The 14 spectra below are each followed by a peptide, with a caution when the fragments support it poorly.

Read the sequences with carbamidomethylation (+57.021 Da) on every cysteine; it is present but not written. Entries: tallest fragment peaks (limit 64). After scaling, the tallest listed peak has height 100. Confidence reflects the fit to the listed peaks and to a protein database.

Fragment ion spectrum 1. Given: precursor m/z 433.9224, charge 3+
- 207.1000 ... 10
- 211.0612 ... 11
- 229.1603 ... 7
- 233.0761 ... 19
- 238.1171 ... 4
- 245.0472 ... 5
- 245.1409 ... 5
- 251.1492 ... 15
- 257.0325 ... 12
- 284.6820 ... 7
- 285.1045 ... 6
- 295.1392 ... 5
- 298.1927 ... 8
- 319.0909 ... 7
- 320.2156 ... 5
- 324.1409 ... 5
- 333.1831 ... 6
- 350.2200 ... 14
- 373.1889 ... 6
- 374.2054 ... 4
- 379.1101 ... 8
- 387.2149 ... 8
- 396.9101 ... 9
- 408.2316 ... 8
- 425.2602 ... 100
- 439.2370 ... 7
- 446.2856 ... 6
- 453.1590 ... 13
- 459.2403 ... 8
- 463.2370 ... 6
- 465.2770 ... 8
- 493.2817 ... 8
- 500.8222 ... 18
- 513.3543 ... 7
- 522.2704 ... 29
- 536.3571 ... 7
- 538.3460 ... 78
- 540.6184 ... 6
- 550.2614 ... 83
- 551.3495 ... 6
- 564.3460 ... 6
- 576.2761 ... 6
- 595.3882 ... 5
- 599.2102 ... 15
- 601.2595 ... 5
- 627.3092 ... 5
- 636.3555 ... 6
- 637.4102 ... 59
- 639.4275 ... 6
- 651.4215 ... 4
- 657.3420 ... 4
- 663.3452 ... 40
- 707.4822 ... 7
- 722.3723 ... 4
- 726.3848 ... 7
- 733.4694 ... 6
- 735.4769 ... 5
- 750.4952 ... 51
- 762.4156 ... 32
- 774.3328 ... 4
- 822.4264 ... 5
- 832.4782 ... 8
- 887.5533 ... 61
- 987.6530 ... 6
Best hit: not identified
Neutral mass: 1298.745 Da

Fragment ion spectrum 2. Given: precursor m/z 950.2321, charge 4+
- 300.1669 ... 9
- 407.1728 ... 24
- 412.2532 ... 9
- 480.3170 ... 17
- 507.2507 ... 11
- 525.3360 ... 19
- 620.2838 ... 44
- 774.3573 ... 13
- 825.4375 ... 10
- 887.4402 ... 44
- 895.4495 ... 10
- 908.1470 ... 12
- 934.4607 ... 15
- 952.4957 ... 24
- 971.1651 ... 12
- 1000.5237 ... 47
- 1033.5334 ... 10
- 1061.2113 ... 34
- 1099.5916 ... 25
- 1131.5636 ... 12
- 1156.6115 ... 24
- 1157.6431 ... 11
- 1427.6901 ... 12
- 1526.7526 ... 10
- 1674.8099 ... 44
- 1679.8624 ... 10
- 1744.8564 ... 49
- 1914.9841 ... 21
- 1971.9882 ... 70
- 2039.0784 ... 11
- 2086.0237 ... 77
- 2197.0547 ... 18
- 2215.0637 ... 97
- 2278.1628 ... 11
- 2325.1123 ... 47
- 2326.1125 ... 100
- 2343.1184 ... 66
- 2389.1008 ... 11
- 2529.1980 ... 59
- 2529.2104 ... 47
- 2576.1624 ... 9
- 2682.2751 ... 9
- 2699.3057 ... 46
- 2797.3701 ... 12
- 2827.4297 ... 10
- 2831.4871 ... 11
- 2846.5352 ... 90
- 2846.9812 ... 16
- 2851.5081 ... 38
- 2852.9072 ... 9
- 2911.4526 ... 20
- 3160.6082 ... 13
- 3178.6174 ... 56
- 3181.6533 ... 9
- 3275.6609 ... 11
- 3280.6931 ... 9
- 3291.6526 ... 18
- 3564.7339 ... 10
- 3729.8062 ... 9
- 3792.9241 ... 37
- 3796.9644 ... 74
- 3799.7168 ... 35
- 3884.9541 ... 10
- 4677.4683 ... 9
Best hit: VFCVNPGLLVGLWQENGGLAFVM[Oxidation]ANIHSHGLFER
Confidence: 0.90
Mass error: +0.6 ppm; Matched intensity: 56%; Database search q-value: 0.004; Organism: Mus musculus; Neutral mass: 3796.899 Da
Interpreted peaks: 300.1669 internal-LW | 407.1728 b3 | 480.3170 internal-PGLLV | 620.2838 b5 | 774.3573 b7 | 887.4402 b8 | 971.1651 y26³⁺ | 1000.5237 b9 | 1099.5916 b10 | 1156.6115 b11 | 1427.6901 y12 | 1526.7526 y13 | 1744.8564 y15 | 1971.9882 y18 | 2086.0237 y19 | 2197.0547 y20-H2O | 2215.0637 y20 | 2325.1123 y21-H2O | 2326.1125 y21-NH3 | 2343.1184 y21 | 2529.2104 y22 | 2682.2751 y24-NH3 | 2699.3057 y24 | 2911.4526 y26 | 3178.6174 y29 | 3275.6609 y30-NH3

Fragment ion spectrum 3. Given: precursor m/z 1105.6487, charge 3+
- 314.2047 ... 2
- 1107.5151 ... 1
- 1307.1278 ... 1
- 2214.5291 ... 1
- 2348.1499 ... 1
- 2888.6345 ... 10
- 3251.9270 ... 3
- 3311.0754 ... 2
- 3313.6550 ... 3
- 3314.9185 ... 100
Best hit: SLLIPYLDNLVKHLHSIM[Oxidation]VLKLQELIQK
Confidence: 0.60
Also possible: other (0.40)
Neutral mass: 3313.924 Da
Interpreted peaks: 314.2047 b3 | 2888.6345 y24 | 3314.9185 precursor

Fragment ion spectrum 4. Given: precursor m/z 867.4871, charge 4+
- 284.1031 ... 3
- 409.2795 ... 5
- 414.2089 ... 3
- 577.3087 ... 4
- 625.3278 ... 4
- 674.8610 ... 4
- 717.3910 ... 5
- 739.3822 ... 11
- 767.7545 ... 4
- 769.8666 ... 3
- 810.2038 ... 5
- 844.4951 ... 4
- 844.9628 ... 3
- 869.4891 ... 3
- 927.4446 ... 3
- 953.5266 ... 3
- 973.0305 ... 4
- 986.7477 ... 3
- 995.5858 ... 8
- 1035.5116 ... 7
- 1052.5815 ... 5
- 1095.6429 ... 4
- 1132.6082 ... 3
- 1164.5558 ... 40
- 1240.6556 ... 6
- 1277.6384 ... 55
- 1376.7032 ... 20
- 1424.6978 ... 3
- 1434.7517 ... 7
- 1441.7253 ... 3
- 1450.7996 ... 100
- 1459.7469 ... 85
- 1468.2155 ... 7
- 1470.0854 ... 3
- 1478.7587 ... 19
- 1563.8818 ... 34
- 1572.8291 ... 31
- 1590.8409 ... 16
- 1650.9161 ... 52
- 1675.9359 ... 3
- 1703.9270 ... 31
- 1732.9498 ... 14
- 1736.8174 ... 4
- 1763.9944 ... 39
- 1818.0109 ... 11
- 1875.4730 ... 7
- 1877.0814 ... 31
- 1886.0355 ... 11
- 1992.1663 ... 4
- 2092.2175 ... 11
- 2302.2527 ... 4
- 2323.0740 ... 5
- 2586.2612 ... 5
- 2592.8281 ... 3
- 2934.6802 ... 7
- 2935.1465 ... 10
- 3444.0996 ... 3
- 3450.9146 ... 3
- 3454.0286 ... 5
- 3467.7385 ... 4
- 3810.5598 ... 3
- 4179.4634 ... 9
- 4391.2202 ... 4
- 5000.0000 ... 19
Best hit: YLHSHHFLELVTLLLSIPITSAHQGVLQATK
Confidence: 0.90
Mass error: +1.6 ppm; Matched intensity: 72%; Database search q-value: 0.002; Organism: Mus musculus; Neutral mass: 3465.919 Da
Interpreted peaks: 414.2089 b3 | 717.3910 y14-NH3²⁺ | 739.3822 b12²⁺ | 844.4951 y8 | 995.5858 y19²⁺ | 1035.5116 b8 | 1052.5815 y10 | 1095.6429 y21²⁺ | 1164.5558 b9 | 1240.6556 y12 | 1277.6384 b10 | 1376.7032 b11 | 1450.7996 y14 | 1459.7469 b12-H2O | 1563.8818 y15 | 1572.8291 b13-H2O | 1590.8409 b13 | 1650.9161 y16 | 1675.9359 a14 | 1703.9270 b14 | 1763.9944 y17 | 1877.0814 y18 | 1886.0355 b16-H2O

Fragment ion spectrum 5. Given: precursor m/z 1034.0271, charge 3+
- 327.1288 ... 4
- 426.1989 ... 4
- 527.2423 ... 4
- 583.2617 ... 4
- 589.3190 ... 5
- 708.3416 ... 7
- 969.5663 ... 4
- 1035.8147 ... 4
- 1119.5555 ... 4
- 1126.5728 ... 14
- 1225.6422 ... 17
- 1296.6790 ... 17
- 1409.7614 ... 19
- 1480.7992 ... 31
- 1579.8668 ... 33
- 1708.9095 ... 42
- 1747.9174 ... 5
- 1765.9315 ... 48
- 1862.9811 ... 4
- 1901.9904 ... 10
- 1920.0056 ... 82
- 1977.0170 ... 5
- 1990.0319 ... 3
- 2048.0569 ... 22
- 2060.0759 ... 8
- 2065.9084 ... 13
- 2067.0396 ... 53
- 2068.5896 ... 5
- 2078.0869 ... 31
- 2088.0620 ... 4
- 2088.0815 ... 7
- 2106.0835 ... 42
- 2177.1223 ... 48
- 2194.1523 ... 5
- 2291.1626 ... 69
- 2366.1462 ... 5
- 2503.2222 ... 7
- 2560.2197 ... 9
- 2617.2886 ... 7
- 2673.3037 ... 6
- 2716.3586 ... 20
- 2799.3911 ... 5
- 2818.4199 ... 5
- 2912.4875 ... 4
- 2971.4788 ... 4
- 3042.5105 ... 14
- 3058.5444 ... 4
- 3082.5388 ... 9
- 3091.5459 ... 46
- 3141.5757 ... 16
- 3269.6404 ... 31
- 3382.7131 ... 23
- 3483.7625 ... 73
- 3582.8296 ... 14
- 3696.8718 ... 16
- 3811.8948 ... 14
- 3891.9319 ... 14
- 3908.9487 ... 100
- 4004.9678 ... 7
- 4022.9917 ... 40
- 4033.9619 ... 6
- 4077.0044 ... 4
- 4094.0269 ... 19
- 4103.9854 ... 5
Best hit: no reliable match
Neutral mass: 3099.059 Da

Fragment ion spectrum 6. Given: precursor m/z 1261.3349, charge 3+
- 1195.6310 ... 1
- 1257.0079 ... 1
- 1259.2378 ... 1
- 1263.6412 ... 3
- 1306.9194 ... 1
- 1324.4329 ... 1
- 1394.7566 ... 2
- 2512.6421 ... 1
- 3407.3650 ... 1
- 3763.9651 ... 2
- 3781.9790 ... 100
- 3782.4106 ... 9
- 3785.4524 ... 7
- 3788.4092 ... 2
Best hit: VLVTGGAGYIGSHTVLELLEAGYSPVVIDNFHNAIR
Confidence: 0.60
Also possible: other (0.40)
Neutral mass: 3780.983 Da
Interpreted peaks: 1394.7566 y12 | 3781.9790 precursor

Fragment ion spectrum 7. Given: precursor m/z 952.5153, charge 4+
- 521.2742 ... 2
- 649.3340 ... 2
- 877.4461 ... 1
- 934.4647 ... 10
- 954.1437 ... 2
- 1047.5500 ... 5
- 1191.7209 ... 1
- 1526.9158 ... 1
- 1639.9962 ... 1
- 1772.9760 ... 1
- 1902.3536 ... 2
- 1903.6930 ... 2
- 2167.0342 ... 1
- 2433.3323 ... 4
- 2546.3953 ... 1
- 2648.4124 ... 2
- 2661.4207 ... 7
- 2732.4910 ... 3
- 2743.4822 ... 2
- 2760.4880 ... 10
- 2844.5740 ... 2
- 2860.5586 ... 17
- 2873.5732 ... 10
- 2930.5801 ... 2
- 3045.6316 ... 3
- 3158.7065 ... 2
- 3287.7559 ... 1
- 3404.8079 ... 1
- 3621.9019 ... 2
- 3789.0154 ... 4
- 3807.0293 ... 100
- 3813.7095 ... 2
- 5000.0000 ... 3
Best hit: AIAFQHLLLLVGLHIFKSPAESCDVLGDIQTCIK
Confidence: 0.90
Mass error: +1.5 ppm; Matched intensity: 78%; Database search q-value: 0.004; Organism: Mus musculus; Neutral mass: 3806.032 Da
Interpreted peaks: 521.2742 y4 | 649.3340 y5 | 877.4461 y7 | 934.4647 y8 | 1047.5500 y9 | 1526.9158 b14 | 1639.9962 b15 | 2546.3953 b23 | 2661.4207 b24 | 2732.4910 a25 | 2743.4822 b25-NH3 | 2760.4880 b25 | 2873.5732 b26 | 2930.5801 b27 | 3045.6316 b28 | 3158.7065 b29 | 3404.8079 y30 | 3807.0293 precursor

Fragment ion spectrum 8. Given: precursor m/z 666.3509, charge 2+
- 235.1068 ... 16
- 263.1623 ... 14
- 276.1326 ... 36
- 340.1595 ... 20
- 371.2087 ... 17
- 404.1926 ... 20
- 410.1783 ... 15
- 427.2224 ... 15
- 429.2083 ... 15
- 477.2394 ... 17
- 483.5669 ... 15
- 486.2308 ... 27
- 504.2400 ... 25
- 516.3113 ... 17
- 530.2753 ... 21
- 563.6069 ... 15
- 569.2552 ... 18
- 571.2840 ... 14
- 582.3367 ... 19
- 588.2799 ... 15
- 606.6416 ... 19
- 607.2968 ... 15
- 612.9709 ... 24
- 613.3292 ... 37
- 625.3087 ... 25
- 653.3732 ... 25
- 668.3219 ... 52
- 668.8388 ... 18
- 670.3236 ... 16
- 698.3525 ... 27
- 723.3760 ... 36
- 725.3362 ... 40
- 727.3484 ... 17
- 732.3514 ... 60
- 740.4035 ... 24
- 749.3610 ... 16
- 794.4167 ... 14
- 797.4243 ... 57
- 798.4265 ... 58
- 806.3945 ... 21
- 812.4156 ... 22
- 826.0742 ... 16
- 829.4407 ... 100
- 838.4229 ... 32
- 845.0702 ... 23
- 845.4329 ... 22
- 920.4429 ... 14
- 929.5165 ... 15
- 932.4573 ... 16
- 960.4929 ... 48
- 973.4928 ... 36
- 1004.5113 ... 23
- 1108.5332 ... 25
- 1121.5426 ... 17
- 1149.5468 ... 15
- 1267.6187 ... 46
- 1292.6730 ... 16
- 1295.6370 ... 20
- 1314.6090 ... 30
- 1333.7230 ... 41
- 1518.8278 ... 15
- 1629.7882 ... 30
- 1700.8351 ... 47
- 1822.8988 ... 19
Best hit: FQQVPTDALANK
Confidence: 0.55
Also possible: other (0.45)
Neutral mass: 1330.687 Da
Interpreted peaks: 276.1326 b2 | 404.1926 b3 | 486.2308 b4-NH3 | 516.3113 y5 | 613.3292 y6-H2O | 812.4156 y8-NH3 | 829.4407 y8

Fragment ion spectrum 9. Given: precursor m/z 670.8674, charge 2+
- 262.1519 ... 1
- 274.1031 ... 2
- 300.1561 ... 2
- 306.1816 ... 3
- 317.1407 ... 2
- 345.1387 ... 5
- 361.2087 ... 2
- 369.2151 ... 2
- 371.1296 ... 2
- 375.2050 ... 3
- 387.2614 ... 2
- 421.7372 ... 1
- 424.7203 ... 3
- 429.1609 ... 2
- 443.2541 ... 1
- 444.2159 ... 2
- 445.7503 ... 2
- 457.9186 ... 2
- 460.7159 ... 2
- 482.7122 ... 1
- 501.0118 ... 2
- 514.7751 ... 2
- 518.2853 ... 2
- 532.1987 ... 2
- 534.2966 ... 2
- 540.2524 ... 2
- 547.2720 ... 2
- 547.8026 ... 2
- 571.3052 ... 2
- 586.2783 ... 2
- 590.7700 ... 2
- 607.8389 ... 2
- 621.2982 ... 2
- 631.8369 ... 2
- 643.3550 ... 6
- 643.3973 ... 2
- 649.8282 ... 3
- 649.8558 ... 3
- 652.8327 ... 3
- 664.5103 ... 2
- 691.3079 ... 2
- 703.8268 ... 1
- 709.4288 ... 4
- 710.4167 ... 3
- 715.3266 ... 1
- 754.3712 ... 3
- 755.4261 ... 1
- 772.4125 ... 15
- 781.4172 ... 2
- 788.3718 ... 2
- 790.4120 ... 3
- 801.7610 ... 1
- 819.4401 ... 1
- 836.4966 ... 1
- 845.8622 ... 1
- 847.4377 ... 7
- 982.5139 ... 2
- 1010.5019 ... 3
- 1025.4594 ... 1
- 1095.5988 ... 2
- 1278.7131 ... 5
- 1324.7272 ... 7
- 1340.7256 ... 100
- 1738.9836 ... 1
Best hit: unknown
Neutral mass: 1339.720 Da

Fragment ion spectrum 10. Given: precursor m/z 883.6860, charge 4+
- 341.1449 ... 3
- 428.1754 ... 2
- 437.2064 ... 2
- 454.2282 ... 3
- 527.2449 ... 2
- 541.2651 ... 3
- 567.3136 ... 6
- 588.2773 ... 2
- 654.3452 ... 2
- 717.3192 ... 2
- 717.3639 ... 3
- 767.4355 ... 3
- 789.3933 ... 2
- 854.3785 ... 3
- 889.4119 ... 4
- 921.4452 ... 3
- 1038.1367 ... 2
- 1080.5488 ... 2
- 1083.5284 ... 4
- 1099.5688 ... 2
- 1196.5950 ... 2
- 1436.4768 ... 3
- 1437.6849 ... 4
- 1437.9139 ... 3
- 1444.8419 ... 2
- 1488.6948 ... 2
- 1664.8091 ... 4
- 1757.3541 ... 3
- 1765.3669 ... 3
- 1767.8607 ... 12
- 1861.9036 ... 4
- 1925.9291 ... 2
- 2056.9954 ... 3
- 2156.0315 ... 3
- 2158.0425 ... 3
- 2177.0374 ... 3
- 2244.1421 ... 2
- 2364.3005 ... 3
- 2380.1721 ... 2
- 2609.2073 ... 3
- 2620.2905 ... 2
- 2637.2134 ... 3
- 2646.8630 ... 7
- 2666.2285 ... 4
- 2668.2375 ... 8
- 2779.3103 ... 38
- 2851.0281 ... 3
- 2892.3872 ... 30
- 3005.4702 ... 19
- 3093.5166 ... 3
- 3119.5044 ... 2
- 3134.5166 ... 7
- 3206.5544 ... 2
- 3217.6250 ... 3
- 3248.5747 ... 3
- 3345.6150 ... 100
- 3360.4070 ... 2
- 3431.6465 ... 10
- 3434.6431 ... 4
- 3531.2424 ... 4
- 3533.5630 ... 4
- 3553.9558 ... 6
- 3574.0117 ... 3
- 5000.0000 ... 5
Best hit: not identified
Neutral mass: 3530.715 Da

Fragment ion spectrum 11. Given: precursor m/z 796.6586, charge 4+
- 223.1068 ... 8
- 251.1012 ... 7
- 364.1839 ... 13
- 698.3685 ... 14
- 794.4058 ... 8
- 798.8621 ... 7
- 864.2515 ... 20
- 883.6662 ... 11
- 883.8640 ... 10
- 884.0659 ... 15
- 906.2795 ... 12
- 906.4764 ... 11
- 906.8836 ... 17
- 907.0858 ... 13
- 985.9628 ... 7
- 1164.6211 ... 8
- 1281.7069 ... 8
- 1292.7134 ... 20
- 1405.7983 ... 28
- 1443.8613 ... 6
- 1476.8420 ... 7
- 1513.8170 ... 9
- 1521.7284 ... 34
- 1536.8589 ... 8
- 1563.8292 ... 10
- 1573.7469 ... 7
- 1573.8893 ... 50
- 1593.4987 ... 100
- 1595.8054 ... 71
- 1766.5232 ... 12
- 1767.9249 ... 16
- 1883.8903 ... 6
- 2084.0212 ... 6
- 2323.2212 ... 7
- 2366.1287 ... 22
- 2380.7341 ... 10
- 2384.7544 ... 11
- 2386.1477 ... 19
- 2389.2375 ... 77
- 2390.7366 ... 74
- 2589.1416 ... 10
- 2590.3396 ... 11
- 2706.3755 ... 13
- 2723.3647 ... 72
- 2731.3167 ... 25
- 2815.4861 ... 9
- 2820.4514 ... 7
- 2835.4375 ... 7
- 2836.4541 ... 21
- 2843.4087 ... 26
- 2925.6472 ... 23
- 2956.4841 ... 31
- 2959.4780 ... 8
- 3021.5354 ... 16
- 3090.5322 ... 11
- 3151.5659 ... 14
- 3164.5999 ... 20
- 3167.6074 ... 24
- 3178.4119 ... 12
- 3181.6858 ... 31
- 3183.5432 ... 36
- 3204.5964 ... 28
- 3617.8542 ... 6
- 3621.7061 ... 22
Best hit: unassigned
Neutral mass: 3182.605 Da

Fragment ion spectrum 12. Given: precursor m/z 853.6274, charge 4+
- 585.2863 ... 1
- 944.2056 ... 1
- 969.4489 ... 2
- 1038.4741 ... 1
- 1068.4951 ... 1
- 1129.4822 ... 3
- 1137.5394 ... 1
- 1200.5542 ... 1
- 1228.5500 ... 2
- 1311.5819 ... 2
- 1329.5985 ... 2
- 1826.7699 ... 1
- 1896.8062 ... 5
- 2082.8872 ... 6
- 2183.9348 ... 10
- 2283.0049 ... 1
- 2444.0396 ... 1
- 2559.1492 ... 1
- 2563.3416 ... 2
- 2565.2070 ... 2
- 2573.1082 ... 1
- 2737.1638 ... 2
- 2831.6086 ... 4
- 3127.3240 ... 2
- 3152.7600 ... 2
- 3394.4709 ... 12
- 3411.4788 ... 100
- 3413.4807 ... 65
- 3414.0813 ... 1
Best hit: unidentified
Neutral mass: 3410.480 Da

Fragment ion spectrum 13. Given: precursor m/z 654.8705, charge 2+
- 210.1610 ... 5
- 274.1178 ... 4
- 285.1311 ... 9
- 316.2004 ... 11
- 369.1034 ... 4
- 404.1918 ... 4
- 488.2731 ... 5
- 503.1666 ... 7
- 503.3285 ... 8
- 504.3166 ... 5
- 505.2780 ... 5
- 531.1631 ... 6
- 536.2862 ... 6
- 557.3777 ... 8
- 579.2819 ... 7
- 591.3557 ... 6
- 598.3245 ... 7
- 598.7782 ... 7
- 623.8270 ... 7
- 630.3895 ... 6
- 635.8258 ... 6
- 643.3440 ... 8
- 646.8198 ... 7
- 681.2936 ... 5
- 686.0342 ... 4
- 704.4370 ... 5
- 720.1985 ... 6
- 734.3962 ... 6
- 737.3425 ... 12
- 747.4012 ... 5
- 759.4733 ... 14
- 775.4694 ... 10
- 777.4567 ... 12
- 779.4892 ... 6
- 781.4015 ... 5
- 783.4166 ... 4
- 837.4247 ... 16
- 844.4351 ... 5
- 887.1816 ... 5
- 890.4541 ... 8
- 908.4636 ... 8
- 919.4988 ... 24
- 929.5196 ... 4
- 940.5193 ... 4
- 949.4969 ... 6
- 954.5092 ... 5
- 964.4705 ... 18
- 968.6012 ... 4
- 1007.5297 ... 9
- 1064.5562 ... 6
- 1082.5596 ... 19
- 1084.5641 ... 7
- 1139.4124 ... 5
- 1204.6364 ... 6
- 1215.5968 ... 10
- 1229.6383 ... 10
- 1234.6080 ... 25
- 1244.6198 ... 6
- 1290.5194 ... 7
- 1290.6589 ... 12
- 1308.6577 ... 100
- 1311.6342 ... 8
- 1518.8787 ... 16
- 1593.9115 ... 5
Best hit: LLYCTTGVLLR
Confidence: 0.95
Mass error: -0.5 ppm; Matched intensity: 15%; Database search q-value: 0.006; Neutral mass: 1307.726 Da
Interpreted peaks: 557.3777 y5 | 598.3245 y10²⁺ | 759.4733 y7 | 890.4541 b8-H2O | 908.4636 b8 | 919.4988 y8 | 1064.5562 y9-H2O | 1082.5596 y9

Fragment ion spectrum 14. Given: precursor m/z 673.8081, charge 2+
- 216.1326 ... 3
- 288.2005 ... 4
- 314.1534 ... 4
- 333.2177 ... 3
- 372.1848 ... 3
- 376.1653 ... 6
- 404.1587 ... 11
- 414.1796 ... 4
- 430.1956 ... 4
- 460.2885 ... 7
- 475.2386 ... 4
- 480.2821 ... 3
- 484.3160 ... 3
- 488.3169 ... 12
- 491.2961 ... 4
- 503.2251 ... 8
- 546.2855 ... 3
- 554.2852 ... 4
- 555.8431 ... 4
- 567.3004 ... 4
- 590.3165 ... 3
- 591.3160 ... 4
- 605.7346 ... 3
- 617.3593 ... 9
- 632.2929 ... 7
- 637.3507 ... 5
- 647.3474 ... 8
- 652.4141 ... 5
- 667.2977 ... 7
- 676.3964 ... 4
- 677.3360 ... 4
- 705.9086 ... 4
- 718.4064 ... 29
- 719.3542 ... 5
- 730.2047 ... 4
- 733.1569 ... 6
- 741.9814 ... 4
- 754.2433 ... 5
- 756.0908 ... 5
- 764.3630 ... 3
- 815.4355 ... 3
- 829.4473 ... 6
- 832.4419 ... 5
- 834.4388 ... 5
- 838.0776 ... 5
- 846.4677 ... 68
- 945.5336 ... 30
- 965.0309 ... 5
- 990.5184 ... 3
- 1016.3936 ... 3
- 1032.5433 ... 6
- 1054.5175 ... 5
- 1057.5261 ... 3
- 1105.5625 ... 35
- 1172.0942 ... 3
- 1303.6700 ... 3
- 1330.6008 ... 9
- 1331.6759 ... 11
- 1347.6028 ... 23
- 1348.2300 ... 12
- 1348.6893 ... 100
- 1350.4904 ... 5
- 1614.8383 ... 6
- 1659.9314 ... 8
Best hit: none found
Neutral mass: 1345.602 Da

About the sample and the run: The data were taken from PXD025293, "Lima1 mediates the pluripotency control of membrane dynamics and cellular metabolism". The sample comes from Mus musculus. Protease used: trypsin. These spectra were measured on timsTOF Pro. Charge deconvolution was applied to those fragments whose charge was readable.